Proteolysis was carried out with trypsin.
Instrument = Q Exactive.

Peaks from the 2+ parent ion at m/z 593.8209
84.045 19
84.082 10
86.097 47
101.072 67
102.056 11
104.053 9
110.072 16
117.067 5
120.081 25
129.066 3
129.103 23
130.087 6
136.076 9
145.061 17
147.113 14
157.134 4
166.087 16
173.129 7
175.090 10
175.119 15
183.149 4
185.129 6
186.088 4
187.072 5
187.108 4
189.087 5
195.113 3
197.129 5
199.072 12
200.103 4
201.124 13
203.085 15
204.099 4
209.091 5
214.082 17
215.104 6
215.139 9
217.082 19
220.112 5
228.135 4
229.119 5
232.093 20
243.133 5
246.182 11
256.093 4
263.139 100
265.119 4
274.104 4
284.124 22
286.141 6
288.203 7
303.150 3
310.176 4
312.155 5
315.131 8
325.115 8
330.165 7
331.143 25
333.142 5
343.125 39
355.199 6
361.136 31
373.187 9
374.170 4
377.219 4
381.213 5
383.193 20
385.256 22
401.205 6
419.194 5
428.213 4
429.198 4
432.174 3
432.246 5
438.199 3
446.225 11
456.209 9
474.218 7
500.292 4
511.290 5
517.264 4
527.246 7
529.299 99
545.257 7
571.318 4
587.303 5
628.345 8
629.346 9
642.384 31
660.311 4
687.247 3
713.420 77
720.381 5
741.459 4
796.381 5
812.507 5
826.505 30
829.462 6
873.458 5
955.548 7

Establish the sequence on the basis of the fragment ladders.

Taking the precursor at m/z 593.8209 with its charge of 2+, we get a neutral mass of 1185.627 Da.

y series, read from the C-terminus, starting from water plus a proton (19.018):
y1 147.113: +128.095 = K
y2 246.182: +99.069 = V
y? 432.246: +186.064 = possibly W, or A + D, or E + G (order not shown)
y? 529.299: +97.053 = P
y? 642.384: +113.085 = L/I
y? 713.420: +71.036 = A
y? 826.505: +113.085 = L/I
y? 955.548: +129.043 = E
From the last y ion to the whole peptide (MH+): 231.09 = possibly A + C(+57.02) (order not shown)

The b series goes from the N-terminus, and its starting value is a proton (1.007):
b2 145.061: +144.054 = possibly G + S (order not shown)
b3 232.093: +87.032 = S
b4 361.136: +129.043 = E
b5 474.218: +113.082 = L/I
b6 545.257: +71.039 = A

That gives <gap 144.054>SELALP<gap 186.064>VK; these steps do not settle the rest. Mass does not tell L from I, so L stands for either.

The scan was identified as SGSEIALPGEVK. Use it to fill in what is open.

144.054 Da is SG, whose residues add up to 144.053.
186.064 Da is GE, whose residues add up to 186.064.
Its calculated mass is 1185.624 Da, and the precursor gives 1185.627.

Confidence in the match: 99%
Fragment ions: imm E-H2O (84.045) | imm K-NH3 (84.082) | imm L/I (86.097) | imm E (102.056) | a2 (117.067) | y1-H2O (129.103) | y1-NH3 (130.087) | b2 (145.061) | y1 (147.113) | a3 (204.099) | b3-H2O (214.082) | b3 (232.093) | y2 (246.182) | int. GSE-H2O (256.093) | int. GSE (274.104) | int. PGE (284.124) | int. GEV (286.141) | int. SEI-H2O (312.155) | int. SEI (330.165) | a4 (333.142) | b4-H2O (343.125) | b4 (361.136) | int. PGEV (383.193) | int. SEIA (401.205) | y4 (432.246) | a5 (446.225) | b5-H2O (456.209) | b5 (474.218) | y5-H2O (511.290) | a6 (517.264) | b6-H2O (527.246) | y5 (529.299) | b6 (545.257) | y6 (642.384) | y7 (713.420) | y8 (826.505) | y9 (955.548)